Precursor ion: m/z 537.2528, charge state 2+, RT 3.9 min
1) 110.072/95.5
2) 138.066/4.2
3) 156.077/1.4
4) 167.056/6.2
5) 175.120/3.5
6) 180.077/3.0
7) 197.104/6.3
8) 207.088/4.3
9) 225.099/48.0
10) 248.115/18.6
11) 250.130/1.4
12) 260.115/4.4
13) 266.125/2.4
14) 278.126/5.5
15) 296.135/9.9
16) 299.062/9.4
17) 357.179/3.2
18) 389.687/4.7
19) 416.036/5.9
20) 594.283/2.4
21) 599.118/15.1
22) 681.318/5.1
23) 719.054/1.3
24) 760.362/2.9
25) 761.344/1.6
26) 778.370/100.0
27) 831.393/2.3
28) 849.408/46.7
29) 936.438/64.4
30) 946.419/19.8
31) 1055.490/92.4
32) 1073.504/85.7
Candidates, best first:
- HSAPSSGTSSR, high, 99%
PTMs: none | Chemical formula: C41H68N16O18 | Calculated monoisotopic mass: 1072.4897 Da | Precursor mass error: +1.2 ppm | Explained intensity: 72% | Bonds covered: 6 of 10 | Protein match: Kinesin-like protein KIFC3 (KIFC3, Q9BVG8) | Residues: 804-814 | Organism: Homo sapiens | Order not fixed by the main ion series: S6-S10
Fragment annotation:
* 175.120 = y1
* 594.283 = y6
* 681.318 = y7
* 778.370 = y8
* 389.687 = y8(2+)
* 849.408 = y9
* 936.438 = y10
* 225.099 = b2
* 296.135 = b3
* 760.362 = y8-18
* 761.344 = y8-17
* 831.393 = y9-18
* 207.088 = b2-18
* 278.126 = b3-18
* 197.104 = a2
* 1073.504 = p
* 110.072 = H immonium

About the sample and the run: Sample from Homo sapiens. The sample: extract: MHC class I immunoprecipitated peptides. The peptides under study were measured in the absence of a protease digestion step. Data were collected on orbitrap.